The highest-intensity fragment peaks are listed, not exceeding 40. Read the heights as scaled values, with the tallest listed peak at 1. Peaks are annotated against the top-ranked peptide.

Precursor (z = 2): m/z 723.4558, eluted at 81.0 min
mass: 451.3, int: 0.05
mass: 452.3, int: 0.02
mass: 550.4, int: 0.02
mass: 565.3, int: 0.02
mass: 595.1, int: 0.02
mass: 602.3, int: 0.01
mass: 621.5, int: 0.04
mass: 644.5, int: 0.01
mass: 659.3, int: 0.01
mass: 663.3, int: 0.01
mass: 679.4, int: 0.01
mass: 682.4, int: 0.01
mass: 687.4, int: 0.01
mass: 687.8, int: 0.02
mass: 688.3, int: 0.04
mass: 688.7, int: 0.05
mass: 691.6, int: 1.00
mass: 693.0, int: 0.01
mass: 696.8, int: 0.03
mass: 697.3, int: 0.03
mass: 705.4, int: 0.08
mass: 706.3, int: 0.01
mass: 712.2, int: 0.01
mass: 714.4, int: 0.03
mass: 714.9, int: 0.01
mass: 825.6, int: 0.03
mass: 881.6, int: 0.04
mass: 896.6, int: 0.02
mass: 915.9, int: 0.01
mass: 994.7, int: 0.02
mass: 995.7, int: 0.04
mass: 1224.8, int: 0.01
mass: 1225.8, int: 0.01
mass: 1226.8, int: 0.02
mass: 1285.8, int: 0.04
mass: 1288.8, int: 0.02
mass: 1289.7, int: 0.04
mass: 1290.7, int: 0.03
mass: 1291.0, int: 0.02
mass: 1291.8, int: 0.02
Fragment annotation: {"451.3": "y1", "550.4": "y2", "621.5": "y3", "881.6": "y5", "994.7": "y6", "452.3": "b1", "565.3": "b2", "825.6": "b4", "896.6": "b5", "995.7": "b6", "714.4": "prec-H2O++"}
Proposed peptide: (tmtpro)-M(ox)IFIAVK(tmtpro)
Match confidence: very likely, 90%
Precursor mass error: -0.2 ppm | Explained intensity: 18% | Bonds covered: 5 of 6 | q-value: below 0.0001 | From protein: Antibiotic biosynthesis monooxygenase (KY5_4705, A0A291QE38) | Position in protein: 1-7 | Species: Streptomyces formicae

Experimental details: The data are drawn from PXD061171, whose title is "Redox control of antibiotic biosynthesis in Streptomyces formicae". The material is from Streptomyces formicae. Sample conditions: material: whole-cell biomass; medium: SFM agar; time: 5 days growth. For digestion, trypsin was used. The fragmentation method was CID, and the measurements were made on Orbitrap Eclipse. Fragments were measured at unit resolution, so match them within 0.5 m/z.